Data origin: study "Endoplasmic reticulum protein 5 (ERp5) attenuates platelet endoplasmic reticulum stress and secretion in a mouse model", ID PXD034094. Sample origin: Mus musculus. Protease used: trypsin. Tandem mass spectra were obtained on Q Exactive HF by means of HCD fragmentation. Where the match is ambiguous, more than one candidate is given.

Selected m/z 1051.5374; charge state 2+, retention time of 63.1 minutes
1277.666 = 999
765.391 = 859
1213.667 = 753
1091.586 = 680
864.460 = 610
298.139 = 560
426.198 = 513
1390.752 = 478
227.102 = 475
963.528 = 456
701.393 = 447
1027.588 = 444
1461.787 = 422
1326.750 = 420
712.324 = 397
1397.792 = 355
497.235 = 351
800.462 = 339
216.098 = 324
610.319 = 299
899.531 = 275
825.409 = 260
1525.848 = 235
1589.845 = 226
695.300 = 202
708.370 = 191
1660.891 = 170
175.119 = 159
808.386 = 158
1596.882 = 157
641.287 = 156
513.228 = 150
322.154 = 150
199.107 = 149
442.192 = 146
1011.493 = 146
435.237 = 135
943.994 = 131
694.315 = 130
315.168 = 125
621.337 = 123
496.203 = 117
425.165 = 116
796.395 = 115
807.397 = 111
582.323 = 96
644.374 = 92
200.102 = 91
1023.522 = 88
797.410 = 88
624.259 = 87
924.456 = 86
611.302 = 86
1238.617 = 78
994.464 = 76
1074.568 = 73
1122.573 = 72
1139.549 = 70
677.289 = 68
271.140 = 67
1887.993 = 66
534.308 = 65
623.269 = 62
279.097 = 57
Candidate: TNPEAQALWQVVGSSVIM(ox)R, 99%
Error: -1.1 ppm | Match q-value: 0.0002 | Source protein: Galectin-3-binding protein (Lgals3bp, Q07797) | Observed mass: 2101.060 Da | Order taken from the database: T1-N2, P3-E4
Labelled peaks:
175.119: y1
322.154: y2
435.237: y3
534.308: y4
621.337: y5
708.370: y6
765.391: y7
864.460: y8
963.528: y9
1091.586: y10
1277.666: y11
1390.752: y12
1461.787: y13
1589.845: y14
1660.891: y15
943.994: y17²⁺
216.098: b2
442.192: b4
513.228: b5
641.287: b6
712.324: b7
825.409: b8
1011.493: b9
1139.549: b10
1238.617: b11
644.374: y6-CH4SO
701.393: y7-CH4SO
800.462: y8-CH4SO
899.531: y9-CH4SO
1027.588: y10-CH4SO
1074.568: y10-NH3
1213.667: y11-CH4SO
1326.750: y12-CH4SO
1397.792: y13-CH4SO
1525.848: y14-CH4SO
1596.882: y15-CH4SO
425.165: b4-NH3
496.203: b5-NH3
624.259: b6-NH3
694.315: b7-H2O
695.300: b7-NH3
807.397: b8-H2O
808.386: b8-NH3
994.464: b9-NH3
797.410: a8
199.107: int. PE-CO
200.102: int. AQ
227.102: int. PE
271.140: int. AQA
298.139: int. PEA
426.198: int. PEAQ
497.235: int. PEAQA
610.319: int. PEAQAL